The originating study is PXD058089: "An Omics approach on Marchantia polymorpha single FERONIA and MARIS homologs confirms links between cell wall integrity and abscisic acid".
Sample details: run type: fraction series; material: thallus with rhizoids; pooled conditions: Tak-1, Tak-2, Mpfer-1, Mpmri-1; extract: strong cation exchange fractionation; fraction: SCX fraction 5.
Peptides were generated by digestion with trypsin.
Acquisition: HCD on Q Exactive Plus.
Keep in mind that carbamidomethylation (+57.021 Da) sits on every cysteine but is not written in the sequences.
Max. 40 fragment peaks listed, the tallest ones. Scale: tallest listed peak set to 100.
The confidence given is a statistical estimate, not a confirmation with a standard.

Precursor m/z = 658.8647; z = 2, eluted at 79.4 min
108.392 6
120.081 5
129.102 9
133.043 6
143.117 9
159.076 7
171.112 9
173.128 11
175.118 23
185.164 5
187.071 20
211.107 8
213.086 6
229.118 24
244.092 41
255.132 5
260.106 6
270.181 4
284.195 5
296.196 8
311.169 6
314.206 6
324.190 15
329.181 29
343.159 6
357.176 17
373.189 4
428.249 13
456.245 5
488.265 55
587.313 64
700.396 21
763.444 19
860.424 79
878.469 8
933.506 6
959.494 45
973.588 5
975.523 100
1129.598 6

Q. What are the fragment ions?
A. 175.118 = y1, 211.107 = b2-H2O, 229.118 = b2, 314.206 = a3, 324.190 = b3-H2O, 488.265 = y8^2+, 763.444 = y6, 878.469 = y7, 975.523 = y8

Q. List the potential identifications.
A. [Acetyl]-VSIPDYSPLKR
Reliability: 99%
Likely co-fragmented peptide: GEGLVCLPSLDR (2+), giving 187.071 = b2, 244.092 = b3, 357.176 = b4, 456.245 = b5, 587.313 = y5, 700.396 = y6, 860.424 = y7, 959.494 = y8, 1129.598 = y10